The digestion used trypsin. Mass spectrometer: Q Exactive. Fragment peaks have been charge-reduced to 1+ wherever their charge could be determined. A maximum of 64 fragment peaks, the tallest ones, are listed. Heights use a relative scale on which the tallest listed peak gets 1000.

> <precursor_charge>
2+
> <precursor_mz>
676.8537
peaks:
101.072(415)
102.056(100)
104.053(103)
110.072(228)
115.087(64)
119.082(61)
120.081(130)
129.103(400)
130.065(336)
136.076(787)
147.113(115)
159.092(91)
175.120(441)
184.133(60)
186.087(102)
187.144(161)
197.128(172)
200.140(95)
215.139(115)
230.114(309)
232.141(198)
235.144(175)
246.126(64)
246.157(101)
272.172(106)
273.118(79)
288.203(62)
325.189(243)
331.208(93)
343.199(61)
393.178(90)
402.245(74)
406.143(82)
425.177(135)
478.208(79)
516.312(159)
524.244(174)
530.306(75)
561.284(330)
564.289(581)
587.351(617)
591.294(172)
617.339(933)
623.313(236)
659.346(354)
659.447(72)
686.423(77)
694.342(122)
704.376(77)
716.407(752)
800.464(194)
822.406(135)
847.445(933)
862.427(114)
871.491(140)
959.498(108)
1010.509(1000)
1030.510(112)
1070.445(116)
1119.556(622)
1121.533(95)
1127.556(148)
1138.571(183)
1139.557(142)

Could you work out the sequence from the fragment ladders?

For precursor m/z 676.8537 and charge 2+: neutral mass 1351.693 Da.

y ladder as read from the C-terminus, with water plus a proton (19.018) as the base:
y1 175.120: +156.102 = R
y2 232.141: +57.021 = G
y3 331.208: +99.067 = V
y4 402.245: +71.037 = A
y5 530.306: +128.061 = Q
y6 617.339: +87.033 = S
y7 716.407: +99.068 = V
y8 847.445: +131.038 = M
y9 1010.509: +163.064 = Y
y10 1138.571: +128.062 = Q
Taking the last y ion from MH+ leaves 214.13 = a gap that could be L/I + T

b series | from N-terminus | start H+ (1.007):
b2 215.139: +214.132 = a gap that could be L/I + T
b3 343.199: +128.060 = Q

Together the steps give [214.132]QYMVSQAVGR, with each open stretch written as its mass.

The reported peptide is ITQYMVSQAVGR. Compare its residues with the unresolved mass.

Gap 214.132 -> IT (214.132)
Calculated mass 1351.692 Da; observed 1351.693 Da.

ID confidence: high, 99%
Marked peaks: imm Q (101.07), imm M (104.05), imm Y (136.08), y1 (175.12), a2 (187.14), b2-18 (197.13), b2 (215.14), internal TQ (230.11), y2 (232.14), b3-18 (325.19), y3 (331.21), b3 (343.20), internal TQY (393.18), y4 (402.25), y5 (530.31), y6 (617.34), y7 (716.41), y8 (847.45), y9 (1010.51), y10-17 (1121.53), y10 (1138.57)